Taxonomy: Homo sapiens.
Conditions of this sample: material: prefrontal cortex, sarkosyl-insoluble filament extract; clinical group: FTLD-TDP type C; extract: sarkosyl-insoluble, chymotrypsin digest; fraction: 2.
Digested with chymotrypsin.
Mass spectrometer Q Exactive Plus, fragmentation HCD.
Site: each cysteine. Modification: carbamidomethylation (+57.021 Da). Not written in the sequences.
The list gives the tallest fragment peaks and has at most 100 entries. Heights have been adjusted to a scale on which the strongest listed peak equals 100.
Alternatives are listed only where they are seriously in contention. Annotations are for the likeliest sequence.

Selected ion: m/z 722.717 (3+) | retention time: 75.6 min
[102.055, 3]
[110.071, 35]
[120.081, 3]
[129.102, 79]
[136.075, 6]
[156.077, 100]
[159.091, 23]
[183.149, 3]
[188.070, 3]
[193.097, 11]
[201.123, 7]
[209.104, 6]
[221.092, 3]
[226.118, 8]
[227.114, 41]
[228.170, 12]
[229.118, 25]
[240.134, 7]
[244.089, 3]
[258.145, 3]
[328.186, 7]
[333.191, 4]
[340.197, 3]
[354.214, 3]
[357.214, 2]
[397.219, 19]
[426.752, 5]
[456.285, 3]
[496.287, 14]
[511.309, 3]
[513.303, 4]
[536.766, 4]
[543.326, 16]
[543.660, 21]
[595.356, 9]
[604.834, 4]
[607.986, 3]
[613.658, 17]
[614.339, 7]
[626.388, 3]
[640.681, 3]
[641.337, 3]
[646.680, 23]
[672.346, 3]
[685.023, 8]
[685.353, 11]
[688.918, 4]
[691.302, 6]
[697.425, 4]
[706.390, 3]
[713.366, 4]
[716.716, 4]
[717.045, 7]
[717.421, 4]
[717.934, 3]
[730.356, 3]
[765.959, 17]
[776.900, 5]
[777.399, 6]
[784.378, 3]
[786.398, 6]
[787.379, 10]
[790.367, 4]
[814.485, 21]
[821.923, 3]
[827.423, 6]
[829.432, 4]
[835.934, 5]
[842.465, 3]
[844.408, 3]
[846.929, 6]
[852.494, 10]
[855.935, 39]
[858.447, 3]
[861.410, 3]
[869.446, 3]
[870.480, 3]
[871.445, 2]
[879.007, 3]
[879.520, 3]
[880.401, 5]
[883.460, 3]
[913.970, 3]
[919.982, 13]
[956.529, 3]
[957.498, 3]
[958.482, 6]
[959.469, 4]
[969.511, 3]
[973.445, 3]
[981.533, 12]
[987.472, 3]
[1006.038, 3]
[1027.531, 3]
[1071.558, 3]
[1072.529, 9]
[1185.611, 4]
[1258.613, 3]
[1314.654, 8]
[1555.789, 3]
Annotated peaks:
* 102.055 = immonium E
* 110.071 = immonium H
* 156.077 = y1
* 201.123 = a2
* 209.104 = y2-H2O
* 227.114 = y2
* 228.170 = VK internal
* 229.118 = b2
* 240.134 = EK-H2O internal
* 258.145 = EK internal
* 328.186 = b3
* 340.197 = y3
* 357.214 = KEV internal
* 397.219 = y4
* 426.752 = y8^2+
* 456.285 = b4
* 496.287 = y5
* 513.303 = b5
* 536.766 = b10^2+
* 595.356 = y6
* 604.834 = y11^2+
* 613.658 = y17^3+
* 646.680 = y18^3+
* 685.023 = y19^3+
* 685.353 = y19^3+ 13C
* 706.390 = y7-H2O
* 713.366 = b13-NH3^2+
* 716.716 = p-H2O^3+
* 717.045 = p-NH3^3+
* 776.900 = y14^2+
* 777.399 = b14-H2O^2+
* 786.398 = b14^2+
* 827.423 = y15^2+
* 829.432 = b8
* 835.934 = b15^2+
* 846.929 = y16-H2O^2+
* 852.494 = y8
* 855.935 = y16^2+
* 913.970 = b17^2+
* 919.982 = y17^2+
* 958.482 = b9
* 969.511 = y18^2+
* 981.533 = y9
* 1006.038 = b19^2+
* 1072.529 = b10
* 1185.611 = b11
* 1314.654 = b12
Likeliest peptide: IDVKGTSQENIEKEVVGIAH
Confidence in the match: high, 99%
Modified residues: none | Share of listed intensity explained: 61% | Bond coverage: 17 of 19 | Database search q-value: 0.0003 | Source protein: Phytanoyl-CoA dioxygenase, peroxisomal (PHYH, O14832) | Position in protein: 290-309 | Organism: Homo sapiens | Specificity: one end was not made by the enzyme